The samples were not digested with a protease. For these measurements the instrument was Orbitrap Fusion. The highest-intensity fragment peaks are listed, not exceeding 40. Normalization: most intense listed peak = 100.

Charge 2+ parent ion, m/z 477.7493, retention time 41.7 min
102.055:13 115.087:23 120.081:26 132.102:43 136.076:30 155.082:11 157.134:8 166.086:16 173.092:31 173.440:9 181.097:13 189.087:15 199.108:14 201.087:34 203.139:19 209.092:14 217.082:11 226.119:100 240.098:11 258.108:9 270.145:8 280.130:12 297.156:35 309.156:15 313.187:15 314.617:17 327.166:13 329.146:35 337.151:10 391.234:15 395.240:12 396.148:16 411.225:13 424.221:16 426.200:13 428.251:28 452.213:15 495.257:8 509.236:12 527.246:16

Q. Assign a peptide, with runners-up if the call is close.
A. AEQPTPQAL
Probability correct: 0.98
Runners-up: -

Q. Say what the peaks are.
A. y1 = 132.102 | y2 = 203.139 | y4 = 428.251 | b2 = 201.087 | b3 = 329.146 | b4 = 426.200 | b5 = 527.246 | y3-H2O = 313.187 | y4-NH3 = 411.225 | b5-H2O = 509.236 | a2 = 173.092 | internal PQA = 297.156 | internal QPT-H2O = 309.156 | internal QPT = 327.166 | internal QPTP = 424.221 | internal PTPQA = 495.257 | immonium E = 102.055

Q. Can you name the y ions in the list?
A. y1, y2 and y4.